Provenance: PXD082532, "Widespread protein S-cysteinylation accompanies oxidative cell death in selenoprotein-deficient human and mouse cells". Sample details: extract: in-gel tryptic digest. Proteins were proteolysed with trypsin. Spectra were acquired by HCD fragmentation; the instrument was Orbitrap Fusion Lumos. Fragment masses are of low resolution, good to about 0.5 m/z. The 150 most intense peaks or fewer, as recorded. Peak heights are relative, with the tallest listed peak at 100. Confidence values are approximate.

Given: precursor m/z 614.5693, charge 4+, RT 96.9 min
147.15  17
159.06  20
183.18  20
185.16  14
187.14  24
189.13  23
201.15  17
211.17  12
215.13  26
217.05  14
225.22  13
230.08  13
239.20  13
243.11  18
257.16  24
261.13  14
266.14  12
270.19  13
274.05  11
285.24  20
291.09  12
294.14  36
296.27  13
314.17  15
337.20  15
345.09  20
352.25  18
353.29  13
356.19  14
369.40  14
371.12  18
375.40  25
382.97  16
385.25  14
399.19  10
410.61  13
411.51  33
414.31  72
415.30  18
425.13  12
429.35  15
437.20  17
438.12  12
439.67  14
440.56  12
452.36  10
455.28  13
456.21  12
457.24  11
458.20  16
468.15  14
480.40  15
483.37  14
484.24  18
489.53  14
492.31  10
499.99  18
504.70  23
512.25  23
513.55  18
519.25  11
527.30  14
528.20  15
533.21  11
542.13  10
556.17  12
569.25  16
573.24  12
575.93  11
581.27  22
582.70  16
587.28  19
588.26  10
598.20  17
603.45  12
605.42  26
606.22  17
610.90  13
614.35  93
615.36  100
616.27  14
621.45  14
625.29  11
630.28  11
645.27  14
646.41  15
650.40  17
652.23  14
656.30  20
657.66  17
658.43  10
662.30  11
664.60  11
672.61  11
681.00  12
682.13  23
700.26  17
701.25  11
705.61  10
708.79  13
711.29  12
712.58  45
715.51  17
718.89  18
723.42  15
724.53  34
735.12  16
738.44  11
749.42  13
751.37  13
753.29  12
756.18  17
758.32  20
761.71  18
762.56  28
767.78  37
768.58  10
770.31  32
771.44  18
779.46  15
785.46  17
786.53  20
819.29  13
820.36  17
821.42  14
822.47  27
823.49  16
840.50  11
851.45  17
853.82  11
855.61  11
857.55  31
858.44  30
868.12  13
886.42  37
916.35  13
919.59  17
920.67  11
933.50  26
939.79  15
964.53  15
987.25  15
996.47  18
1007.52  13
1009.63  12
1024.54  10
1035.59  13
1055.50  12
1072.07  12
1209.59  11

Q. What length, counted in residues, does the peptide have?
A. The peptide has 20 residues.

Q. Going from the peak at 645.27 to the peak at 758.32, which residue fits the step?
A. The gap amounts to 113.05; the matching residue is leucine or isoleucine (L/I) at residue mass 113.08.

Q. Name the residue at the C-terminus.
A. Lysine [K].

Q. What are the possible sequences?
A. (+42.01)-LEAQHQALVTLWHQLHVDM(+15.99)K [0.85]

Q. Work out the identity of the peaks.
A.
ion	m/z
y11²⁺	712.58
y7	886.42
y19³⁺	767.78
y2	294.14
y18³⁺	724.53
y9²⁺	605.42
b8	933.50
b6²⁺	375.40
a2	257.16
y8²⁺	512.25
imm. W	159.06
b2	285.24
y6	758.32
b4	484.24
y1	147.15
b7	820.36
b13²⁺	785.46
y5	645.27
b3	356.19
b6	749.42
y9	1209.59